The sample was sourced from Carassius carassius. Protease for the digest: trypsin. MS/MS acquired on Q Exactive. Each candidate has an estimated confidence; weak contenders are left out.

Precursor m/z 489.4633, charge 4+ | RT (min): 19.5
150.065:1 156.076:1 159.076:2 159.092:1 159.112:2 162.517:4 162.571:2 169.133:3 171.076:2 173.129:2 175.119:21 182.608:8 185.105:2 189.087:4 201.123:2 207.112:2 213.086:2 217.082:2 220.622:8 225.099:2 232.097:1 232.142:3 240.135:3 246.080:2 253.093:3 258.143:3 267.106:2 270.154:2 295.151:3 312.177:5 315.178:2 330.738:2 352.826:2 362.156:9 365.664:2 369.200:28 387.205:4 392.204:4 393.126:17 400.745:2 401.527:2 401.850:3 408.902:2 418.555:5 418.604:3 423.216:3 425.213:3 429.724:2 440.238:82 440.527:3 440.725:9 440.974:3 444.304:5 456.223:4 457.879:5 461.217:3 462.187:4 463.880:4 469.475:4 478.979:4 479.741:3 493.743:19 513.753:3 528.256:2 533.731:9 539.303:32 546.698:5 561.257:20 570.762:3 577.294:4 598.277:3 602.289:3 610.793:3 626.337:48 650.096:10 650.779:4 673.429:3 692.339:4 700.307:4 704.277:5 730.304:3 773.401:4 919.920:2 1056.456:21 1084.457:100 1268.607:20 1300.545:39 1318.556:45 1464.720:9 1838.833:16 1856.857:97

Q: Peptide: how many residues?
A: Peptide length = 16 residues.

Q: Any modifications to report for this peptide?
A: Yes, it bears phosphorylation on S1 and phosphorylation on S3.

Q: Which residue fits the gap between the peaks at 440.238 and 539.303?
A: The separation is 99.065, consistent with valine (V) at residue mass 99.068.

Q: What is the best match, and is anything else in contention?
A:
1. S[+79.9663]RS[+79.9663]PVDKDHFSVAGHR, firm

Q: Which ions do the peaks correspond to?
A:
* 175.119 = y1
* 185.105 = y3^2+
* 220.622 = y4^2+
* 225.099 = internal DH-CO
* 240.135 = internal SVA-H2O
* 253.093 = internal DH
* 258.143 = internal SVA
* 270.154 = y5^2+
* 295.151 = y2-NH3
* 312.177 = y2
* 369.200 = y3
* 387.205 = y7^2+
* 393.126 = b3-H3PO4
* 423.216 = y4-NH3
* 440.238 = y4
* 528.256 = internal KDHF
* 539.303 = y5
* 577.294 = y10^2+
* 626.337 = y6
* 692.339 = internal PVDKDH
* 704.277 = b6-H3PO4
* 773.401 = y7
* 1084.457 = b9-H3PO4
* 1268.607 = y11
* 1318.556 = b11-H3PO4
* 1464.720 = y13

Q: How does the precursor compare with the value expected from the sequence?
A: The deviation from the calculated m/z of 489.4635 is -0.4 ppm.

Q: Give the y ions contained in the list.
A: y1, y2, y3, y4, y5, y6, y7, y10, y11 and y13.